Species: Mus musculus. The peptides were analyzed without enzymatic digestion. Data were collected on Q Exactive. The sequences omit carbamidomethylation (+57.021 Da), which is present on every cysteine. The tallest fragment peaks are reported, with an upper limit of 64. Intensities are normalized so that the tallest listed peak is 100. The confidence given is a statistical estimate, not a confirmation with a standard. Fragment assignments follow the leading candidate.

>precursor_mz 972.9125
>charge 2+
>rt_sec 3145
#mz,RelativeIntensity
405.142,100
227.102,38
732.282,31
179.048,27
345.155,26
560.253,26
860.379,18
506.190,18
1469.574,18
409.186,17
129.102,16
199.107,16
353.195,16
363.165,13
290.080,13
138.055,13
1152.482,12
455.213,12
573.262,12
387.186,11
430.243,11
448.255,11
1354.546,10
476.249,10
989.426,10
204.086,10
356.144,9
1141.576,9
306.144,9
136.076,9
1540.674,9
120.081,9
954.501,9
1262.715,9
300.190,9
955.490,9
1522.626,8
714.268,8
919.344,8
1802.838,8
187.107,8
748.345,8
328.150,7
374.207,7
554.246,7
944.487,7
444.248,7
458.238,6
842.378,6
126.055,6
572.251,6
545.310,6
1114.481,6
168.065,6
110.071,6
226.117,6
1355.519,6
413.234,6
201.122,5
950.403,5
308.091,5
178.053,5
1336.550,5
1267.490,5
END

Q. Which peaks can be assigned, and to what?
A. 179.048 y1; 308.091 y2; 405.142 y3; 506.190 y4; 732.282 y6; 860.379 y7; 989.426 y8; 1152.482 y9; 1354.546 y11; 1469.574 y12; 306.144 b3; 363.165 b4; 476.249 b5; 1540.674 b14; 290.080 y2-H2O; 714.268 y6-H2O; 345.155 b4-H2O; 458.238 b5-H2O; 573.262 b6-H2O; 448.255 a5; 199.107 internal-TP; 227.102 internal-PE; 328.150 internal-PET; 387.186 internal-TGID; 554.246 internal-PETPE; 120.081 F immonium; 136.076 Y immonium

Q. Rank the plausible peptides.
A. GFTGIDSDYEKPETPEC
Conf.: near certain

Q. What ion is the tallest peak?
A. m/z 405.142 is labelled y3, which refers to the last 3 residues (PEC), charge 1+.

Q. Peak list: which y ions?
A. y1, y2, y3, y4, y6, y7, y8, y9, y11 and y12.

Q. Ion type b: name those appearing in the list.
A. b3, b4, b5 and b14.